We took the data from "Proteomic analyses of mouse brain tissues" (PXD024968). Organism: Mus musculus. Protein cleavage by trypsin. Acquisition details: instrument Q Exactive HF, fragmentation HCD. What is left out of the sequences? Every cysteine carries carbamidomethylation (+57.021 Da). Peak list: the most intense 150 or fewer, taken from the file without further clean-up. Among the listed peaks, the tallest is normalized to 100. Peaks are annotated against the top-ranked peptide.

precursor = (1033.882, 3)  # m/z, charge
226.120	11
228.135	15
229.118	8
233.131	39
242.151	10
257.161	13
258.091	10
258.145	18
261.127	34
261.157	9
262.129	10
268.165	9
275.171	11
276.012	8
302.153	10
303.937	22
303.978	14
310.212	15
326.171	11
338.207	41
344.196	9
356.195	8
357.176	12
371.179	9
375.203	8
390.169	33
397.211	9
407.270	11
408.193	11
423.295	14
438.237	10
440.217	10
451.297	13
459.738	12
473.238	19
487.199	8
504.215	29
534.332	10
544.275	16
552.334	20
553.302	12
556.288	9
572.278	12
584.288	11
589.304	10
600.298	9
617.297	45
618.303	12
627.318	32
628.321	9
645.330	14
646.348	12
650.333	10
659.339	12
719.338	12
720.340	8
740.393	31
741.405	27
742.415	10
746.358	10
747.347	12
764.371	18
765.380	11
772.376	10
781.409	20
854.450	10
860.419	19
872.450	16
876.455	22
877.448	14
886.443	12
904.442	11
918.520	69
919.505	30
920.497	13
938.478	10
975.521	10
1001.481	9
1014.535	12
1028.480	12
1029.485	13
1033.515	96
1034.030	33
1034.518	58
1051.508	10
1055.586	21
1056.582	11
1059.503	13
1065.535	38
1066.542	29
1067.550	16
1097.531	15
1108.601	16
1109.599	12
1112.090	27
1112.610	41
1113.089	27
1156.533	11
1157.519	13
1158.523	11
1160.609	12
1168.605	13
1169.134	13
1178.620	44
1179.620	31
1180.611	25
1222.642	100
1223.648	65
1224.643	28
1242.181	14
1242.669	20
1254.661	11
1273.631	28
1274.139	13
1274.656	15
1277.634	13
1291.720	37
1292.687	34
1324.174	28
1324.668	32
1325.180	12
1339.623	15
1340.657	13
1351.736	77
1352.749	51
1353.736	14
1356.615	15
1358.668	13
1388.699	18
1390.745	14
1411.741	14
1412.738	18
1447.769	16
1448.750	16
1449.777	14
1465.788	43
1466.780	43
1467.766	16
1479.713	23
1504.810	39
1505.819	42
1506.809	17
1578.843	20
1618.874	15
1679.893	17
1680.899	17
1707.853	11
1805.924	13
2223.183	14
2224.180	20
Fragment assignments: 407.270 y3, 918.520 y8, 1055.586 y9, 1254.661 y11, 1351.736 y12, 1465.788 y13, 1578.843 y14, 1679.893 y15, 2223.183 y20, 1112.090 y20^2, 1242.181 y22^2, 261.127 b2, 390.169 b3, 504.215 b4, 617.297 b5, 764.371 b6, 1108.601 y10-H2O, 1447.769 y13-H2O, 1448.750 y13-NH3, 781.409 y14-NH3^2, 326.171 b3-CH4SO, 440.217 b4-CH4SO, 553.302 b5-CH4SO, 746.358 b6-H2O, 747.347 b6-NH3, 860.419 b7-NH3, 1411.741 b25-H2O^2, 233.131 a2, 589.304 a5, 310.212 int LPV, 344.196 int PVF, 357.176 int LEN, 375.203 int NIF, 473.238 int PVFE, 544.275 int PVFEA, 659.339 int PDLSVF, 262.129 b2+i, 618.303 b5+i, 765.380 b6+i, 1056.582 y9+i, 1109.599 y10-H2O+i, 1352.749 y12+i, 1466.780 y13+i, 1680.899 y15+i, 2224.180 y20+i
Match: M(ox)LENIFLPVFEATINPQAHPDLSVFLK
Certainty: 0.99
Cleavages seen: 14 of 26
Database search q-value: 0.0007
Taxon: Mus musculus
Observed mass: 3098.624 Da
Order taken from the database: M1-L2, P8-A12, Q17-A18, P20-V24, F25-K27